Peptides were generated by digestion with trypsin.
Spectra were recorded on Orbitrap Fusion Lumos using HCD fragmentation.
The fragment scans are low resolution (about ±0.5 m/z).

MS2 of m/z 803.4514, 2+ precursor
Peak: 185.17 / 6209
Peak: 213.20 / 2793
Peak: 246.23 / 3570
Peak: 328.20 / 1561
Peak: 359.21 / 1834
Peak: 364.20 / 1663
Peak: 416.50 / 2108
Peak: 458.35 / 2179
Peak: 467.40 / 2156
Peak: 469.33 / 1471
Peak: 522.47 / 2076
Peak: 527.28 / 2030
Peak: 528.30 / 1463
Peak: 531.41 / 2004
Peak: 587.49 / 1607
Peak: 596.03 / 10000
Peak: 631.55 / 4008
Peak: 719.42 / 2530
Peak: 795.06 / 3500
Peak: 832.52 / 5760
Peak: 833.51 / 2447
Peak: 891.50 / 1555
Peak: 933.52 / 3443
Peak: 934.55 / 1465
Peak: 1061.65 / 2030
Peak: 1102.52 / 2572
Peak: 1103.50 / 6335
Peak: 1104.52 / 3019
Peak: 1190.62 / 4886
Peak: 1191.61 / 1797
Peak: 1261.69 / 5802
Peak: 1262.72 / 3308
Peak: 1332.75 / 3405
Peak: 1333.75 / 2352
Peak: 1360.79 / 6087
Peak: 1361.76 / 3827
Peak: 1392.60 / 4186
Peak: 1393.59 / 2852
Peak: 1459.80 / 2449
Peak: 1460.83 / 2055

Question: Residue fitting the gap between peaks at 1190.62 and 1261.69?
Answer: Subtraction gives 71.07, which matches the residue mass of alanine (A) (71.04).

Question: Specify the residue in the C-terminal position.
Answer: Lysine [K].

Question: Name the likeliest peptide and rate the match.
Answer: RQAISYITQEAVVK [near certain]

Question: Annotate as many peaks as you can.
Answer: 246.23 is y2; 328.20 is a3; 467.40 is b8++; 469.33 is b4; 522.47 is b9-H2O++; 527.28 is y5-H2O; 531.41 is b9++; 596.03 is b10++; 631.55 is b11++; 719.42 is b6; 832.52 is b7; 833.51 is b7 isotope; 933.52 is b8; 934.55 is b8 isotope; 1061.65 is b9; 1190.62 is b10; 1191.61 is b10 isotope; 1261.69 is b11; 1262.72 is b11 isotope; 1360.79 is b12; 1361.76 is b12 isotope; 1459.80 is b13; 1460.83 is b13 isotope

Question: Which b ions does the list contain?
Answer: b4, b6, b7, b8, b9, b10, b11, b12 and b13.